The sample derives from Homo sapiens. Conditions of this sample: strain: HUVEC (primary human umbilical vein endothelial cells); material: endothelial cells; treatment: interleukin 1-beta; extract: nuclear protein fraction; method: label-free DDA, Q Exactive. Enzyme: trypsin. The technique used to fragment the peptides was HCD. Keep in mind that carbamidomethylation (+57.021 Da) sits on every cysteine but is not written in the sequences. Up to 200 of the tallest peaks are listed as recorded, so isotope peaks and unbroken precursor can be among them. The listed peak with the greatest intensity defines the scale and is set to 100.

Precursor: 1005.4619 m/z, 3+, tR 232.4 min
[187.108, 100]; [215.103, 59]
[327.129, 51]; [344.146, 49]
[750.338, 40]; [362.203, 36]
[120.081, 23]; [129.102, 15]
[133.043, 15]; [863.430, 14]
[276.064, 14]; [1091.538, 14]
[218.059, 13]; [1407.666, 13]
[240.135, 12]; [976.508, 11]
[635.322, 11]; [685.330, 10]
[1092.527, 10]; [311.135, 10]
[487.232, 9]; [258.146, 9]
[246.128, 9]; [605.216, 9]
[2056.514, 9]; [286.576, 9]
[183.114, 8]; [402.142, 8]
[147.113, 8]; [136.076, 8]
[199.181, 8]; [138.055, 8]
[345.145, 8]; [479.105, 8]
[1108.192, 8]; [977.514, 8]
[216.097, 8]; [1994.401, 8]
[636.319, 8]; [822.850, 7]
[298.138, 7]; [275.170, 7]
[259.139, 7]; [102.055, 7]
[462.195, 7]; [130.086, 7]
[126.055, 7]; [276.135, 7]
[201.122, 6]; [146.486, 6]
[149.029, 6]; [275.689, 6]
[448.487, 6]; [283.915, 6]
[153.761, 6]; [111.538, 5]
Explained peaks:
y1	147.113
y2	275.170
y3	362.203
y5	635.322
y6	750.338
y7	863.430
y8	976.508
y9	1091.538
y12	1407.666
b2	215.103
b3	344.146
y1-H2O	129.102
y1-NH3	130.086
y2-NH3	258.146
a2	187.108
internal LS-H2O	183.114
internal LS	201.122
internal SQ	216.097
internal GC	218.059
internal DC	276.064
internal PND	327.129
internal PSGC	402.142
imm(E)	102.055
imm(F)	120.081
imm(C(cam))	133.043
imm(Y)	136.076
y8 isotope	977.514
Best match: DVEFPNDYPSGCLLGCVDLIDCLSQK [high]
Modified residues: only the fixed ones
Calculated monoisotopic mass: 3013.3507 Da
Error: +4.4 ppm
Share of listed intensity explained: 71%
Organism: Homo sapiens
Stretches of unproven order: D1-V2, F4-L14, G15-V17, C22-L23